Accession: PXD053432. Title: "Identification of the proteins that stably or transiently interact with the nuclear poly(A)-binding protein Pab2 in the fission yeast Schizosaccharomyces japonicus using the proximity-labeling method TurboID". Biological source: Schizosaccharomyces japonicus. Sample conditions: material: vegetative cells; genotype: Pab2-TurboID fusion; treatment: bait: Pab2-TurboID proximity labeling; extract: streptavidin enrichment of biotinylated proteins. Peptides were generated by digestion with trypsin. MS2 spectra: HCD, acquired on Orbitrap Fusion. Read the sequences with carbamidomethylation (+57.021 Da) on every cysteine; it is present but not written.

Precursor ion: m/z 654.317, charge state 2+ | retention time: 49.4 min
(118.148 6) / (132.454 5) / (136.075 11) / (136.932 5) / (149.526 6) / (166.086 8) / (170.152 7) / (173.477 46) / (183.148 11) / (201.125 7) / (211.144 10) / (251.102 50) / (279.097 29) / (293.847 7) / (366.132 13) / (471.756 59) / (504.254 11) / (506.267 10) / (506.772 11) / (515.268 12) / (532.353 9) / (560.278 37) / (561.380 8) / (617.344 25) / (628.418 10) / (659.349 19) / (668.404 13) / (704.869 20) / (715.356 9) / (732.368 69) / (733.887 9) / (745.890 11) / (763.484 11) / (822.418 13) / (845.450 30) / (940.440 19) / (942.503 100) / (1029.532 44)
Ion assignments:
y(8) 942.503
y(6) 732.368
y(8)²⁺ 471.756
a(2) 251.102
y(9) 1029.532
y(7) 845.450
b(2) 279.097
y(5) 617.344
b(3) 366.132
y(9)²⁺ 515.268
y(4) 504.254
imm. Y 136.075
PI-CO internal 183.148
y(9)-H2O²⁺+i 506.772
y(9)-H2O²⁺ 506.267
PI internal 211.144
ID: DYSPIDLGNWK - confident, 99%
Modified residues: none; Formula: C60H86N14O19; Explained intensity: 63%; Backbone bonds with an ion: 6 of 10; Source protein: Homoserine dehydrogenase (hom6, B6K3G8); Location: 132-142; Organism: Schizosaccharomyces japonicus; Neutral mass: 1306.619 Da